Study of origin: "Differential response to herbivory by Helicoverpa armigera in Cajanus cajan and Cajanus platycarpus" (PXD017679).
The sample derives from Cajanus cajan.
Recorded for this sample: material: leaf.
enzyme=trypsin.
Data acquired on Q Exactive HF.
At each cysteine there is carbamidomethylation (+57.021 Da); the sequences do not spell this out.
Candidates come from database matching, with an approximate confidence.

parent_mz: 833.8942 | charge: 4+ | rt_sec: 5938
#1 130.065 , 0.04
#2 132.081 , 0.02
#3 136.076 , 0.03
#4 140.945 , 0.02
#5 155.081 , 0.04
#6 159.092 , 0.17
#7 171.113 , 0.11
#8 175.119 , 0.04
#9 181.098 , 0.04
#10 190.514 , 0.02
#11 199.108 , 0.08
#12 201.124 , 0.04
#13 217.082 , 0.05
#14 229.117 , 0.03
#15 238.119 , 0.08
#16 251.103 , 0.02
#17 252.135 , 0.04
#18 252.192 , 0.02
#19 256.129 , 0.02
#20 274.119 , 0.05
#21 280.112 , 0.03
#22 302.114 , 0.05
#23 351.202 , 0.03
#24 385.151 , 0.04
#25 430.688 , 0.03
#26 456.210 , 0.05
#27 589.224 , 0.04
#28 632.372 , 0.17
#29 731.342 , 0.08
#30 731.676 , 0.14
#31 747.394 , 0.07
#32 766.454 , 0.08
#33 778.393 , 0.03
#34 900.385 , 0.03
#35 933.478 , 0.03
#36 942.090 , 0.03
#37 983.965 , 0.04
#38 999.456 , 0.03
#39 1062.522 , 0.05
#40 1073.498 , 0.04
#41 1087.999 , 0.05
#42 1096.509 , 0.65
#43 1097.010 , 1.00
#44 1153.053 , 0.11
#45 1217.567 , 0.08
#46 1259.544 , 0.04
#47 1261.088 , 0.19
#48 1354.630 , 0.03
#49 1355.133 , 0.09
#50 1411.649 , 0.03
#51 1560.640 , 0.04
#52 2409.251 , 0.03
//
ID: LGPTAADWSEIPEVCREEVMEWDKEVTR
Conf.: probable
Mods: only the fixed ones
Molecular formula: C144H222N38O49S2
Precursor error: -0.4 ppm
Share of listed intensity explained: 80%
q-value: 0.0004
Species: Cajanus cajan
Neutral mass: 3331.548 Da
Residues whose order the peaks leave open: L1-G2, P3-A6, D7-W8, P12-M20, K24-T27
Interpreted peaks:
155.081  int GP
159.092  immonium W
171.113  b2
175.119  y1
181.098  int PT-H2O
199.108  int PT
201.124  int VT
217.082  int SE
229.117  int EV
238.119  int GPT-H2O
256.129  int GPT
274.119  int WS
302.114  int DW
351.202  b4-H2O
456.210  int PTAAD
632.372  y5
731.342  y17+++
731.676  y17+++ isotope
747.394  y6
933.478  y7
1062.522  y8
1087.999  y17-NH3++
1096.509  y17++
1097.010  y17++ isotope
1153.053  y18++
1217.567  y19++
1261.088  y20++
1411.649  y22++